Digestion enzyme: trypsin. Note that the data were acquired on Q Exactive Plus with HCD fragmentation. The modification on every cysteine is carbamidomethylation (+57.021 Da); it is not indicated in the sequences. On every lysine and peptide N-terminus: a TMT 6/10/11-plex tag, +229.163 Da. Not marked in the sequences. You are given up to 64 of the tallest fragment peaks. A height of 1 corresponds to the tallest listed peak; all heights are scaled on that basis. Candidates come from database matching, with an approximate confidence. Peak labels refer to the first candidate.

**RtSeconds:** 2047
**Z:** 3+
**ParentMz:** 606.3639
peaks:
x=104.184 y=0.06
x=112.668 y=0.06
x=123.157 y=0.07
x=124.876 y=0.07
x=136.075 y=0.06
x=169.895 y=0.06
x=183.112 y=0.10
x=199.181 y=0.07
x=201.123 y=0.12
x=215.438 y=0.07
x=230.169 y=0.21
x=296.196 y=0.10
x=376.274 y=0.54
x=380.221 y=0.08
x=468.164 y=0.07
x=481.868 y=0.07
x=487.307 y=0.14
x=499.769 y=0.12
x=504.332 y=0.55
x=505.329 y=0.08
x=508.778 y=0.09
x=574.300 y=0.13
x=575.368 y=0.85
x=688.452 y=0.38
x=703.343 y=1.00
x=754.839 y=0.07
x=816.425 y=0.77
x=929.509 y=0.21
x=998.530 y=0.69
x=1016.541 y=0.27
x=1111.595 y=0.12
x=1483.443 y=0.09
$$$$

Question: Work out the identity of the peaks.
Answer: {"376.27": "y1", "504.33": "y2", "575.37": "y3", "688.45": "y4", "574.30": "b3", "703.34": "b4", "816.43": "b5", "929.51": "b6", "1016.54": "b7", "487.31": "y2-NH3", "998.53": "b7-H2O", "183.11": "internal LS-H2O", "201.12": "internal LS", "230.17": "cleaved tag"}

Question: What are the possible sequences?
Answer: NTEELLSLLAQK (near certain, 99%)